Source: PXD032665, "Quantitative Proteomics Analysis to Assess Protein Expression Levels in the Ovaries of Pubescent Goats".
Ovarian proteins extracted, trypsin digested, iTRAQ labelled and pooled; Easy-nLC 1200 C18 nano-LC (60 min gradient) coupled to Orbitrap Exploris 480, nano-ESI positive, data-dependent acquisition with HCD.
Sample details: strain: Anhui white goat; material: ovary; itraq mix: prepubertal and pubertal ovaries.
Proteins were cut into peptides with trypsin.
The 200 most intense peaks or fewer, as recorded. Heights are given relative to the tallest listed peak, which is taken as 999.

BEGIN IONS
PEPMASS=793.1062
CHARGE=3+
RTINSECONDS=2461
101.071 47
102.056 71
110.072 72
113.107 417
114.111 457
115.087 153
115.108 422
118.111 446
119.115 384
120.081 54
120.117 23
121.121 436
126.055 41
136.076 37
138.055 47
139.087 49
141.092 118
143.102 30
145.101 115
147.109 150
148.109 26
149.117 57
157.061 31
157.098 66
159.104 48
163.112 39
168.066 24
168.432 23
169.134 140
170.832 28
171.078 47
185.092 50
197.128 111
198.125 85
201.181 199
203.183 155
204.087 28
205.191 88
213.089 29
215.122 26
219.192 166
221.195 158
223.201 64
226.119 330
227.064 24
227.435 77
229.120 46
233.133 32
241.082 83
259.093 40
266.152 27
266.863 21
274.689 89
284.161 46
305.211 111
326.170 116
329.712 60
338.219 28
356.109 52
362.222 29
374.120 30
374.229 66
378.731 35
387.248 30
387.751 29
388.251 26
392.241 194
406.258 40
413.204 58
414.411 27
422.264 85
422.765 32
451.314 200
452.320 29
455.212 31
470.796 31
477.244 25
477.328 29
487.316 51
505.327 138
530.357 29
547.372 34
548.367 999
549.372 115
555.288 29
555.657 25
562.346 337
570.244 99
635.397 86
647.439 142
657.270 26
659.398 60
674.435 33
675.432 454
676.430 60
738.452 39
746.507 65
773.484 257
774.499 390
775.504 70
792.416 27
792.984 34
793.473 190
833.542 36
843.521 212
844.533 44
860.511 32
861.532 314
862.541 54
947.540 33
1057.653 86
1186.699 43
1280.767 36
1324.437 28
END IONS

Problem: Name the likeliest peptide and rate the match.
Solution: [+304.2054]-SIGLVSPVEEDSSPQPK[+304.2054] [99%]

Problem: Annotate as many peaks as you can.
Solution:
m/z 548.367: y2
m/z 114.111: tag reporter
m/z 675.432: b4
m/z 118.111: tag reporter
m/z 121.121: tag reporter
m/z 115.108: tag reporter
m/z 113.107: tag reporter
m/z 774.499: b5
m/z 119.115: tag reporter
m/z 562.346: b3
m/z 226.119: PQ internal
m/z 861.532: b6
m/z 773.484: y4
m/z 843.521: b6-18
m/z 451.314: y1
m/z 392.241: b1
m/z 647.439: a4
m/z 169.134: PV-28 internal
m/z 505.327: b2
m/z 326.170: PVE internal
m/z 549.372: y2 iso1
m/z 197.128: PV internal
m/z 305.211: cleaved tag
m/z 274.689: y2(2+)
m/z 1057.653: b8
m/z 198.125: PQ-28 internal
m/z 241.082: EE-18 internal
m/z 102.056: E immonium
m/z 775.504: b5 iso1
m/z 157.098: SP-28 internal
m/z 746.507: a5
m/z 676.430: b4 iso1
m/z 659.398: y3-17
m/z 413.204: SPVE internal
m/z 862.541: b6 iso1
m/z 356.109: EED-18 internal
m/z 487.316: b2-18
m/z 185.092: SP internal
m/z 101.071: Q immonium
m/z 284.161: VSP internal
m/z 1186.699: b9
m/z 259.093: EE internal
m/z 833.542: a6
m/z 378.731: y4-17(2+)
m/z 947.540: y6
m/z 860.511: y5
m/z 455.212: PVEE internal
m/z 374.120: EED internal
m/z 387.248: y4(2+)
m/z 530.357: y2-18
m/z 452.320: y1 iso1
m/z 477.328: a2
m/z 387.751: y4(2+) iso1
m/z 657.270: PVEEDS internal
m/z 388.251: y4(2+) iso2
m/z 120.117: tag reporter

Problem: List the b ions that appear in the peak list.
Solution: b1, b2, b3, b4, b5, b6, b8 and b9.